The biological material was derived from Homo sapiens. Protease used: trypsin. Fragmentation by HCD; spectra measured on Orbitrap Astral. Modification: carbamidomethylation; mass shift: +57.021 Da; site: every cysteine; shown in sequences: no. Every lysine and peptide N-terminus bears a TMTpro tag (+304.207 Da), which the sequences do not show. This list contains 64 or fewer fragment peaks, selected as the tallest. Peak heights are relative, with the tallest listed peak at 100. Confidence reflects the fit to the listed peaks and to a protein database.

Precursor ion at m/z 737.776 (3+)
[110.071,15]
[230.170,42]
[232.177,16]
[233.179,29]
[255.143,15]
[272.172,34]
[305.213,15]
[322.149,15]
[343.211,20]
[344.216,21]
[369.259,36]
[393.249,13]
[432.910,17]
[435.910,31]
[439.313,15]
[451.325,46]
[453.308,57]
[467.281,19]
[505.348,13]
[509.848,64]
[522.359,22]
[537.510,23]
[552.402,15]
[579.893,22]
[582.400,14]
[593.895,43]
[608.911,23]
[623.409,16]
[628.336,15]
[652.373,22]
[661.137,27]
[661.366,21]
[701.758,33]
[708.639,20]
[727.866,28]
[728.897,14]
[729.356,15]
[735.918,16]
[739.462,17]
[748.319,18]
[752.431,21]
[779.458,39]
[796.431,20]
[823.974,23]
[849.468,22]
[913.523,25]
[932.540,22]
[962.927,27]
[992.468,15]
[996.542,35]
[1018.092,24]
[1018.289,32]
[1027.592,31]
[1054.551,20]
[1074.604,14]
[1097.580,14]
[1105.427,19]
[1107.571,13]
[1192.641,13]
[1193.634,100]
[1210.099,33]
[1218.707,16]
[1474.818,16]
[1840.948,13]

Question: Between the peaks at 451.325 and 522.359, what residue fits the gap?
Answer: The spacing comes out at 71.034. That corresponds to alanine (A), residue mass 71.037.

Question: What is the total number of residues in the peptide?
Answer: 13 residues in total.

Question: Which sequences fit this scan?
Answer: {"KPALPAGTEDTAK": 0.99}

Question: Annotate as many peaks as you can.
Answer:
1193.634 y9+
509.848 b4++
453.308 b3++
451.325 y1+
593.895 b6++
369.259 b1++
522.359 y2+
849.468 y5-H2O+
1474.818 y12+
623.409 y3+
305.213 whole tag
728.897 y12-H2O++